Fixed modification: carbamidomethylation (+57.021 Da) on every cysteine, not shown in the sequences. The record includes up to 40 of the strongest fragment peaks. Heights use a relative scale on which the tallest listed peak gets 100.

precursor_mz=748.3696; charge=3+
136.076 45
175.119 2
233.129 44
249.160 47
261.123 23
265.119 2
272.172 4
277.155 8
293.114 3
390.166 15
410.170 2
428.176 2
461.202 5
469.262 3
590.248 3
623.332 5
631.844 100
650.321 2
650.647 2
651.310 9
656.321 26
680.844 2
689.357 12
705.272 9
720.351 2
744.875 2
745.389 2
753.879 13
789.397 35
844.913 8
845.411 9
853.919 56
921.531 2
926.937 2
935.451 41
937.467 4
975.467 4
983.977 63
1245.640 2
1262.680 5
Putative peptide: YIPYEAEDPVECLHVRPR
How sure: 0.99
PTMs: only the fixed ones; Molecular formula: C100H151N27O30S; Calculated monoisotopic mass: 2242.0841 Da; Cleavages seen: 10 of 17; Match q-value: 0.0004; Order not fixed by the main ion series: Y1-I2, P9-E11, C12-R16
Annotated peaks: [(136.076, "immonium Y"), (175.119, "y1"), (233.129, "internal PY-CO"), (249.160, "a2"), (261.123, "internal PY"), (265.119, "internal YE-CO"), (272.172, "y2"), (277.155, "b2"), (293.114, "internal YE"), (390.166, "internal PYE"), (461.202, "internal PYEA"), (469.262, "y7^2"), (590.248, "internal PYEAE"), (623.332, "y10-NH3^2"), (631.844, "y10^2"), (656.321, "y16^3"), (680.844, "y11-NH3^2"), (689.357, "y11^2"), (705.272, "internal PYEAED"), (744.875, "y12-H2O^2"), (753.879, "y12^2"), (789.397, "y13^2"), (844.913, "y14-H2O^2"), (845.411, "y14-NH3^2"), (853.919, "y14^2"), (926.937, "y15-NH3^2"), (935.451, "y15^2"), (975.467, "y16-NH3^2"), (983.977, "y16^2"), (1262.680, "y10")]

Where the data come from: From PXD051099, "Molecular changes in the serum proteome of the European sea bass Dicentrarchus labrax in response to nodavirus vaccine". Source organism: Dicentrarchus labrax. Conditions of this sample: material: blood serum. The proteins underwent trypsin digestion. Which instrument? Orbitrap Exploris 480.